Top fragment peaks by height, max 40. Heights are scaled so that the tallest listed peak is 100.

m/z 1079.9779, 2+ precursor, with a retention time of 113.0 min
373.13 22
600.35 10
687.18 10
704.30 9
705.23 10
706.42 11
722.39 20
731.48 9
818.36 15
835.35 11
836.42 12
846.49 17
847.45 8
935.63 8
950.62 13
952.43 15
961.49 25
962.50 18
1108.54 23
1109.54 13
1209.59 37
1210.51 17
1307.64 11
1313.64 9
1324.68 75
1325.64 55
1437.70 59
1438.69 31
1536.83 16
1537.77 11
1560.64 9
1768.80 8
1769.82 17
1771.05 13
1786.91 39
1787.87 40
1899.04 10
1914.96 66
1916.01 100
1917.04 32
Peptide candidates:
1. TNYDEVIDTFDDMNLKPE, very high, 99%
Modified residues: none
Precursor error: +0.0 ppm
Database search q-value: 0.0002
Source protein: ATP-dependent RNA helicase eIF4A (tif1, P47943)
Position in protein: 12-29
Neutral mass: 2157.941 Da
Residues whose order the peaks leave open: T1-E5, N14-L15, P17-E18
Assigned peaks:
373.13 22 y3
600.35 10 y5
687.18 10 unassigned
704.30 9 b6-H2O
705.23 10 b6-NH3
706.42 11 unassigned
722.39 20 b6
731.48 9 y6
818.36 15 b7-NH3
835.35 11 b7
836.42 12 unassigned
846.49 17 y7
847.45 8 y7 isotope
935.63 8 unassigned
950.62 13 b8
952.43 15 unassigned
961.49 25 y8
962.50 18 y8 isotope
1108.54 23 y9
1109.54 13 y9 isotope
1209.59 37 y10
1210.51 17 y10 isotope
1307.64 11 y11-NH3
1313.64 9 b11
1324.68 75 y11
1325.64 55 y11 isotope
1437.70 59 y12
1438.69 31 y12 isotope
1536.83 16 y13
1537.77 11 y13 isotope
1560.64 9 unassigned
1768.80 8 b15-H2O
1769.82 17 b15-NH3
1771.05 13 unassigned
1786.91 39 b15
1787.87 40 b15 isotope
1899.04 10 unassigned
1914.96 66 b16
1916.01 100 unassigned
1917.04 32 unassigned

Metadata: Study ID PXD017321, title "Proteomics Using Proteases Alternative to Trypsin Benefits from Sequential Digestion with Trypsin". Taxonomy: Schizosaccharomyces pombe OY26. Fragmentation was carried out by CID, with LTQ Orbitrap Elite as the instrument. Low-resolution MS/MS; allow 0.5 m/z on fragment masses.